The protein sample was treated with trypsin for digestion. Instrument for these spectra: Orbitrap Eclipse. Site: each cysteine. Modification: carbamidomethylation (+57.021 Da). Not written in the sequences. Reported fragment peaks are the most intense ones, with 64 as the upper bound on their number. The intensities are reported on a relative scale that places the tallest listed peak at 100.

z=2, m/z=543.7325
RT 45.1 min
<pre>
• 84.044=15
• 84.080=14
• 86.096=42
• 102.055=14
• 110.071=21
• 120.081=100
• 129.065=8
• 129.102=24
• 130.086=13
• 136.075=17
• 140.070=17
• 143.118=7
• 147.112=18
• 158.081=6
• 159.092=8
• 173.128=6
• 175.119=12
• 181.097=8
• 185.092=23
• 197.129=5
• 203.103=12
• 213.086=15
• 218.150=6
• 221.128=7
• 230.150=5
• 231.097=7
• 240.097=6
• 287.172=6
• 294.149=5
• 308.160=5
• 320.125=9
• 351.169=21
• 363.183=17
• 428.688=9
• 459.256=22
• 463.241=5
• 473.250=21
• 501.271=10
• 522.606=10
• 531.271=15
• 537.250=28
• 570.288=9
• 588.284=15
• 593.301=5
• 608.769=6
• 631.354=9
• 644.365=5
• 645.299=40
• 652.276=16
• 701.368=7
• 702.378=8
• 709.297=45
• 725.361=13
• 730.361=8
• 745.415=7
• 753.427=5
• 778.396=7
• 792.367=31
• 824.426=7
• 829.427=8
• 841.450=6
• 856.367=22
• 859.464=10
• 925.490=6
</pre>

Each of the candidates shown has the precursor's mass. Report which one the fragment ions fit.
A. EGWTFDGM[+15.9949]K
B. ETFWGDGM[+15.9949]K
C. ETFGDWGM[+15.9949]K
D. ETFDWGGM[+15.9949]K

Best fit: C
Series b and y, matched ions: 3 for A, 7 for B, 9 for C and 7 for D.

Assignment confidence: very strong, 99%
Marked peaks: 147.112 -> y1, 294.149 -> y2, 351.169 -> y3, 537.250 -> y4, 652.276 -> y5, 709.297 -> y6, 856.367 -> y7, 428.688 -> y7(2+), 231.097 -> b2, 129.102 -> y1-H2O, 130.086 -> y1-NH3, 230.150 -> y2-CH4SO, 287.172 -> y3-CH4SO, 473.250 -> y4-CH4SO, 645.299 -> y6-CH4SO, 792.367 -> y7-CH4SO, 213.086 -> b2-H2O, 102.055 -> a1, 203.103 -> a2, 320.125 -> int. FGD, 84.044 -> imm(E-H2O), 84.080 -> imm(K-NH3), 120.081 -> imm(F), 159.092 -> imm(W)